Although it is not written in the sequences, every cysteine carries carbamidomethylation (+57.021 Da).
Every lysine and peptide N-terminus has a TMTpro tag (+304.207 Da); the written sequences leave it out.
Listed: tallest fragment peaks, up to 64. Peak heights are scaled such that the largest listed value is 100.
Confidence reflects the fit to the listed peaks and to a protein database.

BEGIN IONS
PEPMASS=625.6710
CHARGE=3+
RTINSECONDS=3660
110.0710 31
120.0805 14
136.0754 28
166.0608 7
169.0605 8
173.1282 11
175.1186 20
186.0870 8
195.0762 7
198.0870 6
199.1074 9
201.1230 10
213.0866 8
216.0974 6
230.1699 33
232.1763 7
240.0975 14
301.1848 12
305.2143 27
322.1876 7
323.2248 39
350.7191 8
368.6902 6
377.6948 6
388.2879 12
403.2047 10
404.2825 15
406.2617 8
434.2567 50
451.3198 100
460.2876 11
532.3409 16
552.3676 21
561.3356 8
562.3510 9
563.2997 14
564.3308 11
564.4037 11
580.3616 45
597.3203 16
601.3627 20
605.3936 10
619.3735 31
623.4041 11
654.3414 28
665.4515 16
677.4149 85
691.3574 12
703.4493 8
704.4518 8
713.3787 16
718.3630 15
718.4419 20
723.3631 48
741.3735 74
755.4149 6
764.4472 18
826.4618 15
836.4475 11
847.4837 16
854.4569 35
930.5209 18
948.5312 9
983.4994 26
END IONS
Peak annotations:
mz,ion
451.3198,y1 +K
580.3616,y2 +E
677.4149,y3 +P
764.4472,y4 +S
434.2567,b1 +E
597.3203,b2 +Y
654.3414,b3 +G
741.3735,b4 +S
854.4569,b5 +L
983.4994,b6 +E
562.3510,y2-H2O
723.3631,b4-H2O
836.4475,b5-H2O
406.2617,a1
713.3787,a4
826.4618,a5
173.1282,internal SL-CO
198.0870,internal QS-H2O
201.1230,internal SL
216.0974,internal QS
136.0754,imm. Y
305.2143,whole tag
Candidate sequences:
#1 EYGSLEQSPEK - high, 99%
Mods: only the fixed ones | Molecular formula: C70[13C]14H133N15[15N]4O28 | Calculated monoisotopic mass: 1873.9919 Da | Mass error: -0.4 ppm | Bonds covered: 10 of 10 | Source protein: E3 ubiquitin-protein ligase RNF10 (Rnf10, Q3UIW5) | Residues: 523-533 | Taxon: Mus musculus | Observed mass: 1873.991 Da

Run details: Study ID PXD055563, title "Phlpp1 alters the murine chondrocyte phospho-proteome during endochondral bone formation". The origin of the sample is Mus musculus. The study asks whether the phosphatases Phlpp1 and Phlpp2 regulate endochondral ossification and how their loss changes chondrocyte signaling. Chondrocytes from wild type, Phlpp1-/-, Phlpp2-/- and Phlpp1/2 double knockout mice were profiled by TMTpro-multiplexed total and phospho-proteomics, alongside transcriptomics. The sample: material: chondrocytes; extract: total protein (unenriched); fraction: 06. The digesting enzyme was trypsin. The data come from Orbitrap Fusion Lumos.